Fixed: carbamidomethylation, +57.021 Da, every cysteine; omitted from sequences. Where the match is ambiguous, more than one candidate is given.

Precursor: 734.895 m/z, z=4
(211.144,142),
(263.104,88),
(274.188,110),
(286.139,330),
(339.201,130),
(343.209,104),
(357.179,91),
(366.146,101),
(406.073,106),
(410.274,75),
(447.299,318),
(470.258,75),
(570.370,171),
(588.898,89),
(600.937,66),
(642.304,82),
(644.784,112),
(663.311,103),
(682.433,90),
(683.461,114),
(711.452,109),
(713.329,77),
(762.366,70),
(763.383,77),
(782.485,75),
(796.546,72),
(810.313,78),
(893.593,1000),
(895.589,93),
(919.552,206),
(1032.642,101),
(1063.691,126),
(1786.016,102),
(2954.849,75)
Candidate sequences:
* FAM(ox)LYANTDFDAVVADLGLPLIVKPAR (0.90)
Elemental formula: C136H214N32O38S | Monoisotopic mass: 2935.5518 Da | Bonds covered: 10 of 26 | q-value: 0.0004 | Protein: D-alanine--D-alanine ligase (ddl, Q1LIM8) | Neutral mass: 2935.551 Da
Explained peaks: 343.209 y3, 570.370 y5, 683.461 y6, 796.546 y7, 893.593 y8, 447.299 y8²⁺, 1063.691 y10, 588.898 y11²⁺, 366.146 b3, 642.304 b5, 713.329 b6, 763.383 b7-CH4SO, 211.144 int(LP), 263.104 int(DF), 286.139 int(DAV), 357.179 int(ADLG)

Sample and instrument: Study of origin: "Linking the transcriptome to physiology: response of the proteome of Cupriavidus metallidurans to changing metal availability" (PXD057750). The sample under study is from Cupriavidus metallidurans CH34. The enzyme used for digestion was trypsin. The peptide ions were fragmented by HCD; the mass spectrometer was Orbitrap Exploris 480.